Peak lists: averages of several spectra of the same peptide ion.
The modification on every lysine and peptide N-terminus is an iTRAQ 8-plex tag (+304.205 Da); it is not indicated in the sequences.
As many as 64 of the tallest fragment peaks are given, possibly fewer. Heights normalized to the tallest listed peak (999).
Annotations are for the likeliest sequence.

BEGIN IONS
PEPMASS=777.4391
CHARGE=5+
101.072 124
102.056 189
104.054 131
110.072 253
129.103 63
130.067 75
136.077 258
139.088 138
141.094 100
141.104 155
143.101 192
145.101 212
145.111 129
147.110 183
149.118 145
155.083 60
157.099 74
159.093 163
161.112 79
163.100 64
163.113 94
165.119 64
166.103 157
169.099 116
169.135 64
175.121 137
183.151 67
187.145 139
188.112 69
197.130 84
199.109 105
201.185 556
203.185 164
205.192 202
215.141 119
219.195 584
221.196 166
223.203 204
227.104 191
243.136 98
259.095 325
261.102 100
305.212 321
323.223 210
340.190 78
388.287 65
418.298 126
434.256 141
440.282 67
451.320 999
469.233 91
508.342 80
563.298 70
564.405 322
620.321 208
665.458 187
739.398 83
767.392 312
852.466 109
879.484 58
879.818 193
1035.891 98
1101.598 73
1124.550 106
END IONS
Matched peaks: 451.320 = y1+, 564.405 = y2+, 665.458 = y3+, 434.256 = b1+, 563.298 = b2+, 620.321 = b3+, 767.392 = b4+, 1124.550 = b7+, 852.466 = b9++, 879.818 = b15+++, 1035.891 = b19+++, 739.398 = a4+, 340.190 = internal-PEL, 469.233 = internal-PELE, 102.056 = imm. E, 305.212 = whole tag
Possible peptides:
#1 EEGFIEDFKVEGDTKPELELTLK (99%)
Chemical formula: C148[13C]28H284N38[15N]4O54
Share of listed intensity explained: 33%
Protein: Small ribosomal subunit protein uS8 (rpsH, P0A7W7)
Protein positions: 42-64
Species: Escherichia coli

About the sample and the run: The analysed material came from Escherichia coli. These are HCD spectra.